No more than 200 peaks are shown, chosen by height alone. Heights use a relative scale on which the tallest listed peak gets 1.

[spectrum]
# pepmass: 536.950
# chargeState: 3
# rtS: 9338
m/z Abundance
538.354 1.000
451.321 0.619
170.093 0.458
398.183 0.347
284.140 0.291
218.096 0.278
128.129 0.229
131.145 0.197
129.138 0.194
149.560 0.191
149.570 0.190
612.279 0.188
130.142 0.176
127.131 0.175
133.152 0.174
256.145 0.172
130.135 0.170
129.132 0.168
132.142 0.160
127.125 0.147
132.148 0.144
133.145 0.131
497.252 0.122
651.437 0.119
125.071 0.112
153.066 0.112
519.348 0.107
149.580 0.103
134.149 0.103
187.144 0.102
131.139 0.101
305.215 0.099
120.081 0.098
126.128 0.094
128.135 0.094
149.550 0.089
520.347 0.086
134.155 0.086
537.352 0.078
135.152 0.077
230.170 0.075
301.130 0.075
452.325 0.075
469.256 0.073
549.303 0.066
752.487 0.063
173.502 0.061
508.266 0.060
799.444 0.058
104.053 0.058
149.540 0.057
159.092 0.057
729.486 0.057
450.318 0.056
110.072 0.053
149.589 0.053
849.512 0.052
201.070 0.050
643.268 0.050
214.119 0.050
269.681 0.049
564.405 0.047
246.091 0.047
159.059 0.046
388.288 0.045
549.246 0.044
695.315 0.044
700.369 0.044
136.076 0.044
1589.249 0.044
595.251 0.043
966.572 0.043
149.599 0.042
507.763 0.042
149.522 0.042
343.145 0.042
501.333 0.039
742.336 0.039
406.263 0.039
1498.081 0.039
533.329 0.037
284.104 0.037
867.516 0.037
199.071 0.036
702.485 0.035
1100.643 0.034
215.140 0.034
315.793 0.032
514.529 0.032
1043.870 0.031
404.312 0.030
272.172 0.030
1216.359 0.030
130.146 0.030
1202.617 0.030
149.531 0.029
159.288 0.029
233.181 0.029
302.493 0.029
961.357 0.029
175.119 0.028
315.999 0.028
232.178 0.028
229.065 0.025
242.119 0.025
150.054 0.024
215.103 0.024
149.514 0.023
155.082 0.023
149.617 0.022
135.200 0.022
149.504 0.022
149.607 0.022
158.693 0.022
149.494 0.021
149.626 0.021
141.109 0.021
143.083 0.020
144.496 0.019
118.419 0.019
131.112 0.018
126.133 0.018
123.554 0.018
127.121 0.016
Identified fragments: 451.321 [y1] | 269.681 [y2(2+)] | 651.437 [y3] | 752.487 [y4] | 867.516 [y5] | 246.091 [b2] | 343.145 [b3] | 643.268 [b5] | 742.336 [b6] | 520.347 [y2-18] | 229.065 [b2-17] | 218.096 [a2] | 398.183 [internal PWN] | 497.252 [internal PWNV] | 612.279 [internal PWNVD] | 104.053 [immonium M] | 159.092 [immonium W] | 305.215 [whole tag] | 126.128 [tag reporter] | 126.133 [tag reporter] | 127.121 [tag reporter] | 127.125 [tag reporter] | 127.131 [tag reporter] | 128.129 [tag reporter] | 128.135 [tag reporter] | 129.132 [tag reporter] | 129.138 [tag reporter] | 130.135 [tag reporter] | 130.142 [tag reporter] | 130.146 [tag reporter] | 131.139 [tag reporter] | 131.145 [tag reporter] | 132.142 [tag reporter] | 132.148 [tag reporter] | 133.145 [tag reporter] | 133.152 [tag reporter] | 134.149 [tag reporter] | 134.155 [tag reporter] | 135.152 [tag reporter] | 452.325 [y1+i]
Likeliest peptide: NMPWNVDTLSK[TMTpro]
Confidence: firm
Modified residues: a TMTpro tag on K11
Elemental formula: C65[13C]7H114N16[15N]2O21S
Share of listed intensity explained: 47%
Backbone bonds with an ion: 8 of 10
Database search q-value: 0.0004
Protein: Hsp90 co-chaperone Cdc37 (Cdc37, Q61081)
Residues: 112-122
Protein's organism: Mus musculus
Residues the ladder does not order: N1-M2, W4-N5

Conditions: In terms of species, the sample is from Mus musculus. Cells lysed in 2% SDS/TCEP buffer with protease and phosphatase inhibitors, boiled, clarified; protein digested and analysed by LC-MS/MS on an Orbitrap Fusion, likely isobaric-labelled multiplexes with peptide fractions. Protein cleavage by trypsin. Recorded with HCD fragmentation (instrument: Orbitrap Fusion).